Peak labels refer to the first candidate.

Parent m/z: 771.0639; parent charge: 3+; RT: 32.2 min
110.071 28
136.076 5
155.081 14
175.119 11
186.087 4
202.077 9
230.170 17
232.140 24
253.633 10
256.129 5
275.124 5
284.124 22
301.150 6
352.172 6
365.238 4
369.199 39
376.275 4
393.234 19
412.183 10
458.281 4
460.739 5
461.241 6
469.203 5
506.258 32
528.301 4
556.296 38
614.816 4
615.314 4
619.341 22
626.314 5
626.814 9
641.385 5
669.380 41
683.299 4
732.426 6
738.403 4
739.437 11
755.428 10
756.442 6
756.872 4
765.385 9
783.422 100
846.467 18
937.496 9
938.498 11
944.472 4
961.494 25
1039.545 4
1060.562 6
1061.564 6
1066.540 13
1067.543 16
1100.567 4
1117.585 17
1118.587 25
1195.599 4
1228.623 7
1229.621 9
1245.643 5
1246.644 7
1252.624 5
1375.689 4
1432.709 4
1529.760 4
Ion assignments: y1+ (175.119); y2+ (232.140); y3+ (369.199); y4+ (506.258); y4++ (253.633); y5+ (619.341); y6+ (732.426); y7+ (846.467); y8+ (961.494); y9+ (1060.562); y10+ (1117.585); y11+ (1245.643); b1+ (393.234); b2+ (556.296); b3+ (669.380); b4+ (783.422); b6+ (937.496); b7+ (1066.540); y3-NH3+ (352.172); y8-NH3+ (944.472); y10-NH3+ (1100.567); y11-NH3+ (1228.623); y11-NH3++ (614.816); a1+ (365.238); a2+ (528.301); a3+ (641.385); a4+ (755.428); precursor-NH3+++ (765.385); internal PG (155.081); internal QG (186.087); internal HH (275.124); internal PGE (284.124); internal PGEQ (412.183); internal PGEQG (469.203); H immonium (110.071); Y immonium (136.076); whole tag (230.170); y11-NH3++ iso1 (615.314); b6+ iso1 (938.498); y9+ iso1 (1061.564); b7+ iso1 (1067.543); y11-NH3+ iso1 (1229.621); y11+ iso1 (1246.644)
Candidates:
* [TMT6plex]-YYLNPGEQGVN[Deamidated]NLLHHGR, probability 95%
Mods: a TMT 6/10/11-plex tag on the N-terminus and deamidation on N11 | Molecular formula: C100[13C]4H156N29[15N]O30 | Calculated mass: 2310.1708 Da | Explained intensity: 83% | Neutral mass: 2310.170 Da | Order taken from the database: P5-G6

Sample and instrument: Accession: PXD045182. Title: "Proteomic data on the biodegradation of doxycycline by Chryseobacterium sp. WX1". Material from Chryseobacterium sp. P567 was analysed. The sample: strain: WX1; material: cells; time: 24 h; medium: doxycycline degradation medium. Enzymatic digestion was performed using trypsin. For these measurements the instrument was Orbitrap Exploris 480 and fragmentation was done by HCD.